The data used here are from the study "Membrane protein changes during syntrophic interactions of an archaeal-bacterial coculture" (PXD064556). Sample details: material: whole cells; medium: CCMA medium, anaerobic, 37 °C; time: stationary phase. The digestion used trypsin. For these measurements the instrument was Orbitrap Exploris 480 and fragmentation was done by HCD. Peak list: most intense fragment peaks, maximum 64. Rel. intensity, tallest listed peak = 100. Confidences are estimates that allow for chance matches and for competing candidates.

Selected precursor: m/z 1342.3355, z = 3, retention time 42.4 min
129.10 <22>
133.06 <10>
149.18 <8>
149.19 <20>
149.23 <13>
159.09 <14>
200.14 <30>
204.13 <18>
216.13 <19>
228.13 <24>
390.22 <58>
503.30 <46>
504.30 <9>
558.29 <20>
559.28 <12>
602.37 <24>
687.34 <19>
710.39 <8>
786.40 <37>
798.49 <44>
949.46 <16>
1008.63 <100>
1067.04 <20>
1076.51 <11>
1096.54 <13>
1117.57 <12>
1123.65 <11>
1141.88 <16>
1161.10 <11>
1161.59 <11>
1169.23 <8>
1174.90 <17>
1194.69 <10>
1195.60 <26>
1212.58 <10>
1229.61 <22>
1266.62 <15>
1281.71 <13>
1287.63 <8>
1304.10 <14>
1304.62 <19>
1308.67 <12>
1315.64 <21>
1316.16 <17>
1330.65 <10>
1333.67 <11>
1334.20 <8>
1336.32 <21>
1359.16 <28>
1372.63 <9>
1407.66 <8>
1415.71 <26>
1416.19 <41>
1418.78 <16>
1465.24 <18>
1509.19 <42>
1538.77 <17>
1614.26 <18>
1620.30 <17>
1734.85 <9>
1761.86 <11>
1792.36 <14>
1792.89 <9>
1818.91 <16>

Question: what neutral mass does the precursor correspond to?
Taking the proton mass 1.00728 off the m/z and then multiplying by 3 gives 4023.985 Da.

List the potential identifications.
NISKDEVYFVLSGDHSTPIEEMDHSADPLPVVLWGK
Assignment confidence: 0.99

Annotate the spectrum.
129.10 y1-H2O+
159.09 imm. W
200.14 a2+
204.13 y2+
216.13 SK internal
228.13 b2+
390.22 y3+
503.30 y4+
558.29 b5+
602.37 y5+
687.34 b6+
786.40 b7+
798.49 y7+
949.46 b8+
1008.63 y9+
1067.04 y19++
1096.54 b9+
1117.57 y20++
1123.65 y10+
1161.10 y21++
1194.69 y11+
1195.60 b10+
1229.61 y22++
1266.62 y34+++
1281.71 y12+
1304.10 b23++
1308.67 b11+
1315.64 y24++
1336.32 parent-H2O+++
1359.16 y25++
1372.63 b24++
1407.66 b25-NH3++
1415.71 y26++
1418.78 y13+
1465.24 y27++
1509.19 b27++
1538.77 y28++
1614.26 b29++
1620.30 y29++
1761.86 b32++